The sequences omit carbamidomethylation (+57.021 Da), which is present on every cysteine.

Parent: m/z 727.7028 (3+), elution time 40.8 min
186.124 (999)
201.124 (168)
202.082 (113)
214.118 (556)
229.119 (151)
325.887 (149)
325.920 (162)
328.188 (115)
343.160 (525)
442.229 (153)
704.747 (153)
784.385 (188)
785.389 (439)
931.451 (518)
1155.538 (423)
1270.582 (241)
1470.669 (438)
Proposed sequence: NVEVVAVSIDSHFTHNAWR, 0.99
Molecular formula: C97H145N29O29
Precursor error: +4.7 ppm
Backbone bonds with an ion: 9 of 18
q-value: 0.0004
Residues whose order the peaks leave open: N1-V2, V5-A6, S8-I9, S11-H12, T14-R19
Fragment annotation: 784.385 y6; 931.451 y7; 1155.538 y9; 1270.582 y10; 1470.669 y12; 785.389 y13++; 214.118 b2; 343.160 b3; 442.229 b4; 186.124 a2; 201.124 SI internal; 229.119 VE internal; 328.188 VEV internal

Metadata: The protein sample was treated with trypsin for digestion. Fragmentation was carried out by HCD, with Q Exactive as the instrument.